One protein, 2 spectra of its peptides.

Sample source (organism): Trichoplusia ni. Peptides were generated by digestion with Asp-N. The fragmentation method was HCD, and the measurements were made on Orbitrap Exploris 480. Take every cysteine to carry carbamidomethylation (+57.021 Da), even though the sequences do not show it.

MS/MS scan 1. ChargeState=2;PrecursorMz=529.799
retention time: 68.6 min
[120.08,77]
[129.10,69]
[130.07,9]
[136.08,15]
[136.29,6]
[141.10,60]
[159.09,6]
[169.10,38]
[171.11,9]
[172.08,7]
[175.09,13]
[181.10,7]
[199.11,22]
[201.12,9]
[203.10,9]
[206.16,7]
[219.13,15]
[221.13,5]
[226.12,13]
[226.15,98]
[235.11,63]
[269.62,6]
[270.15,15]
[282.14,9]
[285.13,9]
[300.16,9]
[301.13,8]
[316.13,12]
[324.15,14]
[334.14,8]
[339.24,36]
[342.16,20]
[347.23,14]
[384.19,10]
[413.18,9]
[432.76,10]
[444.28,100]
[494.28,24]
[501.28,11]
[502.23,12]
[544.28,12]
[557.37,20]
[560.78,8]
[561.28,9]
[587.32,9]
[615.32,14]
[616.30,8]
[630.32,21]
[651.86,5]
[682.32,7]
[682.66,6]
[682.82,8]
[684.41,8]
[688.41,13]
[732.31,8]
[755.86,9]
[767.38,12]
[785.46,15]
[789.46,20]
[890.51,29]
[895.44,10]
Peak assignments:
219.13  y2
347.23  y3
444.28  y4
557.37  y5
688.41  y6
789.46  y7
890.51  y8
494.28  y9²⁺
169.10  b2
270.15  b3
502.23  b5
615.32  b6
201.12  y2-H2O
141.10  a2
587.32  a6
282.14  internal PTT-H2O
300.16  internal PTT
316.13  internal TTM-H2O
334.14  internal TTM
339.24  internal LPK
544.28  internal PTTML
Putative peptide: APTTMLPKLS (prob. 0.99)

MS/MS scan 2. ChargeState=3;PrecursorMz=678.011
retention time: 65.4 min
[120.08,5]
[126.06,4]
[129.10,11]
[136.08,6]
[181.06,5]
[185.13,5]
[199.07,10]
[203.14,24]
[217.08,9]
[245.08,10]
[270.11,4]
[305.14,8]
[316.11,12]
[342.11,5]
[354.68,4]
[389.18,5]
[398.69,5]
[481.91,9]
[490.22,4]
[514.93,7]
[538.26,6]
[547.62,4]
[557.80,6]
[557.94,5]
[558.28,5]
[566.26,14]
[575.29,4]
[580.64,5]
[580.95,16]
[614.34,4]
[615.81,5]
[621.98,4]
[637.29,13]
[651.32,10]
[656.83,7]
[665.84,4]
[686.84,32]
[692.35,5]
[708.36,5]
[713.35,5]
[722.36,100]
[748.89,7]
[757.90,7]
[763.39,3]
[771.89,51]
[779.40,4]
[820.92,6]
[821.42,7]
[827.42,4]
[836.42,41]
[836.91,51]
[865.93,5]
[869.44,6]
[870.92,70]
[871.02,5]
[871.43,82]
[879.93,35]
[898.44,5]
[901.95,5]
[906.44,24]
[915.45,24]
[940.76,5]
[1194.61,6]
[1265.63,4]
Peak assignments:
203.14  y2
245.08  b2
316.11  b3
566.26  b5
637.29  b6
615.81  b11²⁺
651.32  b12²⁺
686.84  b13²⁺
722.36  b14²⁺
771.89  b15²⁺
836.42  b16²⁺
879.93  b17²⁺
915.45  b18²⁺
185.13  y2-H2O
713.35  b14-H2O²⁺
870.92  b17-H2O²⁺
906.44  b18-H2O²⁺
217.08  a2
538.26  a5
836.91  b16²⁺+i
871.43  b17-H2O²⁺+i
Putative peptide: DEALHAHAQRTAAAVESALA (prob. 0.99)

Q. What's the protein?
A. Enhancer of mRNA-decapping protein 4 isoform X1 (LOC113501101, A0A7E5WB31).

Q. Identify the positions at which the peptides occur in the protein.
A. APTTMLPKLS (2-11), DEALHAHAQRTAAAVESALA (964-983).

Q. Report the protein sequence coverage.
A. 30 of 1329 amino acid residues (2%).